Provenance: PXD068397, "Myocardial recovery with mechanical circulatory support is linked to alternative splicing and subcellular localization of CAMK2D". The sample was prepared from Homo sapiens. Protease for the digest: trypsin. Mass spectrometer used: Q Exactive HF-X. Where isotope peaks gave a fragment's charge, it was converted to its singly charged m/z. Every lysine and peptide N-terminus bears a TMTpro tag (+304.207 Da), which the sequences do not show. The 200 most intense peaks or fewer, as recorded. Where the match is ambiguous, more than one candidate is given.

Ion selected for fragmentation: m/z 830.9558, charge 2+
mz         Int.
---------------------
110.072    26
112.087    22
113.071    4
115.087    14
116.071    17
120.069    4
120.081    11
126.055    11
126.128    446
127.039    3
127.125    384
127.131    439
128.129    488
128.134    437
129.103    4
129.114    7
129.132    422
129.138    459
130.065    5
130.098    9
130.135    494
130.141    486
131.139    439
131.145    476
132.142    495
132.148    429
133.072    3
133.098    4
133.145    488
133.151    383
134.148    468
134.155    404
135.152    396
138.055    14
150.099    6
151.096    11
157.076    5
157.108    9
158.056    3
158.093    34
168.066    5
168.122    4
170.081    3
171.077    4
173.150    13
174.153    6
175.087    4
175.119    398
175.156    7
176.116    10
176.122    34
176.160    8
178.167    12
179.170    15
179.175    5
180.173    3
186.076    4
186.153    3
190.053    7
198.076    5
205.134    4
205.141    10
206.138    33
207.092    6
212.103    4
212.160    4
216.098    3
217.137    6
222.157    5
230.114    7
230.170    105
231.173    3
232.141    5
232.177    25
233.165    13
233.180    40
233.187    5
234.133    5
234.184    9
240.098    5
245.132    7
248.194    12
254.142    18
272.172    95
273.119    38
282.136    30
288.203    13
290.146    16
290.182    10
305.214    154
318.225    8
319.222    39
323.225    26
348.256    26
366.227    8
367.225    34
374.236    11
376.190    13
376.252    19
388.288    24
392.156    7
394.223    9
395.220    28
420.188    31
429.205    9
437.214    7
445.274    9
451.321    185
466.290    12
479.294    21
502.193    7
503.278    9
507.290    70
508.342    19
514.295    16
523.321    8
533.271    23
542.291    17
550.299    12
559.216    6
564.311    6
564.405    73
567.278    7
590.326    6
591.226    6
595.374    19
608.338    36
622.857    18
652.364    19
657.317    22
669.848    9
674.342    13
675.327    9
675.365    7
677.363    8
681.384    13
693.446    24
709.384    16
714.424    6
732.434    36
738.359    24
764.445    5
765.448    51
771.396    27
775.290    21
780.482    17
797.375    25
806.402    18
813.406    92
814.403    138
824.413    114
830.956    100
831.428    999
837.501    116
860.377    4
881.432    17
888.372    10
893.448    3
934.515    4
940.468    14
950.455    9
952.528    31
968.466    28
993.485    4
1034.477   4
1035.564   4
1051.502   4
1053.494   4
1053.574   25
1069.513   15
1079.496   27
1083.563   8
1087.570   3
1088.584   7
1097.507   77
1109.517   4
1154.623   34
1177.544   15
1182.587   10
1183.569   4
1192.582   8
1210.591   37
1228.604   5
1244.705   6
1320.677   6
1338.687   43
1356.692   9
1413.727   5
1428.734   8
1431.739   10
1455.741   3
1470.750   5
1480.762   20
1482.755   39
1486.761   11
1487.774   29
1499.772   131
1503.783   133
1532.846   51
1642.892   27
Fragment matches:
tag reporter	126.128
tag reporter	127.125
tag reporter	127.131
tag reporter	128.129
tag reporter	128.134
tag reporter	129.132
tag reporter	129.138
tag reporter	130.135
tag reporter	130.141
tag reporter	131.139
tag reporter	131.145
tag reporter	132.142
tag reporter	132.148
tag reporter	133.145
tag reporter	133.151
tag reporter	134.148
tag reporter	134.155
tag reporter	135.152
whole tag	305.214
y1	451.321
a1	479.294
b1	507.290
y2	564.405
b2-H2O	590.326
b2	608.338
a3	681.384
y3	693.446
b3	709.384
y4	780.482
b4-H2O	806.402
b4	824.413
precursor++	830.956
y5	837.501
b5	881.432
y6-H2O	934.515
a6	940.468
b6-H2O	950.455
y6	952.528
b6	968.466
y7-H2O	1035.564
y7	1053.574
a7	1069.513
b7-H2O	1079.496
b7	1097.507
y8	1154.623
b8-H2O	1192.582
b8	1210.591
Candidate sequences:
#1 W(+15.99)TTDGSEIK 0.90
Modified residues: oxidation on W1
Elemental formula: C61[13C]14H119N13[15N]4O24
Calculated monoisotopic mass: 1659.8965 Da
Precursor error: +0.3 ppm
Explained intensity: 70%
Bond coverage: 8 of 8
Species: Homo sapiens
Neutral mass: 1659.897 Da
Order not shown by the fragments: none